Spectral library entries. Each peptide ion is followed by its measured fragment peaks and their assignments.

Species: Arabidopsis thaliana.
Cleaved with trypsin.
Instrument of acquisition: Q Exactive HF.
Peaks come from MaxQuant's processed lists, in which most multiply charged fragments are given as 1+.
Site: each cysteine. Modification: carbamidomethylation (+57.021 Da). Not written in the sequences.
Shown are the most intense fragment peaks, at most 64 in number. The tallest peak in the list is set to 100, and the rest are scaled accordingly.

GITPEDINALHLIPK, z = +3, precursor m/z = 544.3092
mz 120.08 intens 29
mz 129.10 intens 13 y1-H2O
mz 130.09 intens 5 y1-NH3
mz 133.09 intens 5
mz 136.08 intens 9
mz 143.12 intens 64 a2
mz 147.11 intens 13 y1
mz 159.09 intens 7
mz 171.11 intens 46 b2
mz 173.09 intens 5
mz 173.13 intens 15
mz 175.12 intens 6
mz 183.08 intens 5
mz 185.13 intens 10 internal-AL
mz 186.09 intens 8 internal-NA
mz 199.11 intens 11 internal-TP
mz 201.12 intens 18 internal-DI-CO
mz 217.14 intens 5
mz 226.12 intens 5
mz 226.15 intens 15 y2-H2O
mz 227.10 intens 10 internal-PE
mz 227.14 intens 5 y2-NH3
mz 229.12 intens 12 internal-DI
mz 233.16 intens 11
mz 244.17 intens 67 y2
mz 247.13 intens 13
mz 272.16 intens 15 b3
mz 285.16 intens 9
mz 298.14 intens 7
mz 304.20 intens 6 y5(2+)
mz 342.13 intens 14 internal-PED
mz 357.25 intens 6 y3
mz 361.20 intens 5
mz 364.23 intens 8 internal-LHL
mz 365.22 intens 8
mz 373.26 intens 9
mz 383.23 intens 9
mz 393.21 intens 9
mz 401.20 intens 6
mz 411.22 intens 6
mz 413.24 intens 5
mz 516.31 intens 5
mz 549.31 intens 5
mz 607.39 intens 9 y5
mz 662.40 intens 7
mz 803.45 intens 6
mz 826.38 intens 9
mz 890.43 intens 15
mz 890.46 intens 5
mz 905.56 intens 7 y8
mz 973.45 intens 7
mz 991.49 intens 13
mz 1003.52 intens 27
mz 1086.62 intens 59
mz 1088.61 intens 7
mz 1116.60 intens 25
mz 1133.68 intens 7 y10
mz 1143.58 intens 5 b11-H2O
mz 1217.65 intens 5
mz 1262.71 intens 12 y11
mz 1359.76 intens 100 y12
mz 1431.72 intens 13
mz 1460.81 intens 26 y13
mz 1612.91 intens 6
Match probability: 0.99